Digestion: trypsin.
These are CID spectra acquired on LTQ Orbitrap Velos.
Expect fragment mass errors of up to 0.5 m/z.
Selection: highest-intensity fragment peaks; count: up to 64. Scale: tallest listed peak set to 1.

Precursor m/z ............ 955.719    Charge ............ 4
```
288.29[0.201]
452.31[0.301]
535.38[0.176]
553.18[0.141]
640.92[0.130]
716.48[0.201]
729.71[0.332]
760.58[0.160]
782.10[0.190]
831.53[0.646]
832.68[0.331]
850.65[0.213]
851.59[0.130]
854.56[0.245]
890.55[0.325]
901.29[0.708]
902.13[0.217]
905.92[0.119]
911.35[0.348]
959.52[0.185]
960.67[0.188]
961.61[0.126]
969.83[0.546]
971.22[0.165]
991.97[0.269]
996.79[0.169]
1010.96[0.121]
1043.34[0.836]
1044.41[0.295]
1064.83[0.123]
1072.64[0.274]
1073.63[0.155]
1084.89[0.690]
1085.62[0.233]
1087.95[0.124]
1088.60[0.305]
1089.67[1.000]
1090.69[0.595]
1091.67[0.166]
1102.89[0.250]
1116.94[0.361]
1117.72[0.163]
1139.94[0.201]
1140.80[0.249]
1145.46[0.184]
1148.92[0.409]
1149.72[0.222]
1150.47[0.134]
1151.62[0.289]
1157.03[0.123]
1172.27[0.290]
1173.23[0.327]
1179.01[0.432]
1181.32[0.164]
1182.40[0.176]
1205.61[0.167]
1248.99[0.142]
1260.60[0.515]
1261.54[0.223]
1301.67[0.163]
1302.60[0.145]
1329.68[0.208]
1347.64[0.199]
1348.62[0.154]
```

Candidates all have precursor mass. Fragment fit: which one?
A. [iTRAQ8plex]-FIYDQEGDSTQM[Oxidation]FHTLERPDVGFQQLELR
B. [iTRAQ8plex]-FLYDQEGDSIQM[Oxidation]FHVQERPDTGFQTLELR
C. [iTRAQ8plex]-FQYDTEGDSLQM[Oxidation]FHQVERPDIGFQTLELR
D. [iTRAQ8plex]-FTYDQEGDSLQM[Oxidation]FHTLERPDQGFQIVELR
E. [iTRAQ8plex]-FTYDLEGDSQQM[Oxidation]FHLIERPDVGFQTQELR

D fits best.

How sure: high
Peak annotations:
* 288.29 = y2
* 452.31 = b1
* 535.38 = b2-H2O
* 716.48 = b3
* 729.71 = y12++
* 831.53 = b4
* 832.68 = b4 isotope
* 850.65 = y14++
* 901.29 = y15++
* 911.35 = b20+++
* 959.52 = b5
* 960.67 = y16-H2O++
* 961.61 = y8
* 969.83 = y16++
* 1043.34 = y17++
* 1064.83 = b24+++
* 1072.64 = y9-NH3
* 1073.63 = y9-NH3 isotope
* 1088.60 = b6
* 1089.67 = y9
* 1090.69 = y9 isotope
* 1116.94 = y18++
* 1145.46 = b7
* 1173.23 = b17-H2O++
* 1182.40 = b17++
* 1260.60 = b8
* 1261.54 = b8 isotope
* 1301.67 = y11
* 1302.60 = y11 isotope
* 1347.64 = b9
* 1348.62 = b9 isotope